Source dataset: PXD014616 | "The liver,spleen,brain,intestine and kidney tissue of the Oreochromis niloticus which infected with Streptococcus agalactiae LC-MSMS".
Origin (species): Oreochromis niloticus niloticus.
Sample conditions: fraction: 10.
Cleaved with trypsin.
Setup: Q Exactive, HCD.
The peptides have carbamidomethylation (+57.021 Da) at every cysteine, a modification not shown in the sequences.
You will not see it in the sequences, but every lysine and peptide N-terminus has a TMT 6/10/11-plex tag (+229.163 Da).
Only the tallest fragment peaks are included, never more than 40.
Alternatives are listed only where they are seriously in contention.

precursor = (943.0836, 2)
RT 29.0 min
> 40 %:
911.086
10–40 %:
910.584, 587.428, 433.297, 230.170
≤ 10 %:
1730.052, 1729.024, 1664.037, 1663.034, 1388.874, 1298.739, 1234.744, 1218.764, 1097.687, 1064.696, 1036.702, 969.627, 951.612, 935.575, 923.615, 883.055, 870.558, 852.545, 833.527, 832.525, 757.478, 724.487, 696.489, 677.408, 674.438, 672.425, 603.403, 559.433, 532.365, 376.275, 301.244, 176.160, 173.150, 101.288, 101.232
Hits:
- KHGAVIM(+15.99)AAVGK: high
PTMs: oxidation on M7 | Formula: C76[13C]12H152N19[15N]3O20S | Share of listed intensity explained: 80% | Protein: Hemoglobin subunit alpha-B (LOC109201896, A0A669CKH1) | Species: Oreochromis niloticus | Order taken from the database: G3-A4
Peak assignments: y(1) at 376.275; y(2) at 433.297; y(3) at 532.365; y(4) at 603.403; y(5) at 674.438; y(11) at 1298.739; b(1) at 587.428; b(2) at 724.487; b(4) at 852.545; b(5) at 951.612; b(6) at 1064.696; b(9)++ at 677.408; y(6)-CH4SO at 757.478; y(7)-CH4SO at 870.558; y(8)-CH4SO at 969.627; y(10)-CH4SO at 1097.687; y(11)-CH4SO at 1234.744; b(8)-CH4SO at 1218.764; b(10)-CH4SO at 1388.874; a(1) at 559.433; a(2) at 696.489; a(5) at 923.615; a(6) at 1036.702; parent-CH4SO++ at 911.086; whole tag at 230.170